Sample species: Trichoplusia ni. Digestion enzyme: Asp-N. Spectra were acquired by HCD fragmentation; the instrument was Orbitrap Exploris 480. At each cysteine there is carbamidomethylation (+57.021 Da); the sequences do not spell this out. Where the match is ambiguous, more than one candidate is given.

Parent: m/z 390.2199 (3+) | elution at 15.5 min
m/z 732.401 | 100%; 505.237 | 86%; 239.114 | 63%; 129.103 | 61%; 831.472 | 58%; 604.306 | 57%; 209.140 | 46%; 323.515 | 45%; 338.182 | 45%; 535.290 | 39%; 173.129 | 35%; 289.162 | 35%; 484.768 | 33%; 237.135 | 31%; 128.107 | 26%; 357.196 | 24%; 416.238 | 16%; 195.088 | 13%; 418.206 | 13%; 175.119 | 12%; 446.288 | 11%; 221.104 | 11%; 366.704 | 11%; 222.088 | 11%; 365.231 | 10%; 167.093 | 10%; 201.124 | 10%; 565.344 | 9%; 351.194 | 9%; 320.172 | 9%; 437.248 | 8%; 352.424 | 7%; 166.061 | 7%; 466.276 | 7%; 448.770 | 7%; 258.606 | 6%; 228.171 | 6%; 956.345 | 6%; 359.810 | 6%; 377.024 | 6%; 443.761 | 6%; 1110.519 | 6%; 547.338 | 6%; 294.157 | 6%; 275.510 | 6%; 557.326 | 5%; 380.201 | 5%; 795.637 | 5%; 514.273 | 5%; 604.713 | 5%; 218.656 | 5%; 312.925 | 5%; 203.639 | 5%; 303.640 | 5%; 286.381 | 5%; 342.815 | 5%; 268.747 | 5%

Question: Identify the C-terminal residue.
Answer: Arginine, symbol R.

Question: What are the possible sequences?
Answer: VTHVKVSENR
Confidence in the match: confident

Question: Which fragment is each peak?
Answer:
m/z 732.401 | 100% y6; 505.237 | 86% y4; 239.114 | 63% int(TH); 129.103 | 61% ?; 831.472 | 58% y7; 604.306 | 57% y5; 209.140 | 46% int(HV-CO); 323.515 | 45% y8³⁺; 338.182 | 45% b3; 535.290 | 39% y9²⁺; 173.129 | 35% a2; 289.162 | 35% y2; 484.768 | 33% y8²⁺; 237.135 | 31% int(HV); 128.107 | 26% ?; 357.196 | 24% y9³⁺; 416.238 | 16% y7²⁺; 195.088 | 13% ?; 418.206 | 13% y3; 175.119 | 12% y1; 446.288 | 11% ?; 221.104 | 11% int(TH-H2O); 366.704 | 11% y6²⁺; 222.088 | 11% ?; 365.231 | 10% int(HVK); 167.093 | 10% ?; 201.124 | 10% b2; 565.344 | 9% b5; 351.194 | 9% ?; 320.172 | 9% b3-H2O; 437.248 | 8% b4; 352.424 | 7% ?; 166.061 | 7% ?; 466.276 | 7% int(THVK); 448.770 | 7% ?; 258.606 | 6% ?; 228.171 | 6% int(VK); 956.345 | 6% ?; 359.810 | 6% ?; 377.024 | 6% ?; 443.761 | 6% ?; 1110.519 | 6% ?; 547.338 | 6% b5-H2O; 294.157 | 6% ?; 275.510 | 6% ?; 557.326 | 5% ?; 380.201 | 5% ?; 795.637 | 5% ?; 514.273 | 5% ?; 604.713 | 5% ?; 218.656 | 5% ?; 312.925 | 5% ?; 203.639 | 5% ?; 303.640 | 5% ?; 286.381 | 5% ?; 342.815 | 5% ?; 268.747 | 5% ?